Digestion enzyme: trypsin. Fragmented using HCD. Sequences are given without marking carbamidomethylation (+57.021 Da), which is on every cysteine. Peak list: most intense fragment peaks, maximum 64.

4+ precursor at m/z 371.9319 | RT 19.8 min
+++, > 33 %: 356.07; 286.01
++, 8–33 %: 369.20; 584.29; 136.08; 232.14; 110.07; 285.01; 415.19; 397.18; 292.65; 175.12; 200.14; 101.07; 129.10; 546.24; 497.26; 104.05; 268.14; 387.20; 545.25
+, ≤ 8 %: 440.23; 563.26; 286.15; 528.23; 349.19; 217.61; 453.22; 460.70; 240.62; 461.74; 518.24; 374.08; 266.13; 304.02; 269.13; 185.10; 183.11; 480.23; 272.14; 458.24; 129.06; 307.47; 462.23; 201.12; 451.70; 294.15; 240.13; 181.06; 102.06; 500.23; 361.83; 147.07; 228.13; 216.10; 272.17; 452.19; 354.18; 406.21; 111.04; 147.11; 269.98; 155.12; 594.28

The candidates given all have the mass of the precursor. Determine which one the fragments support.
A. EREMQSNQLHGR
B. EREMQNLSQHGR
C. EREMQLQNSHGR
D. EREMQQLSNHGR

Best fit: B
The matched b and y ions number 8 for A, 12 for B, 8 for C and 8 for D.

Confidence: very strong
Marked peaks:
369.20: y3
584.29: y5
232.14: y2
110.07: H immonium
415.19: b3
397.18: b3-H2O
292.65: y5 2+
175.12: y1
200.14: NL-CO internal
101.07: Q immonium
546.24: b4
497.26: y4
104.05: M immonium
268.14: b2-H2O
387.20: a3
545.25: REMQ internal
286.15: b2
528.23: b4-H2O
349.19: y6 2+
240.62: y4-NH3 2+
266.13: QH internal
269.13: b2-NH3
185.10: y3 2+
183.11: LS-H2O internal
480.23: y4-NH3
201.12: LS internal
102.06: a1
228.13: NL internal
216.10: SQ internal
406.21: y7 2+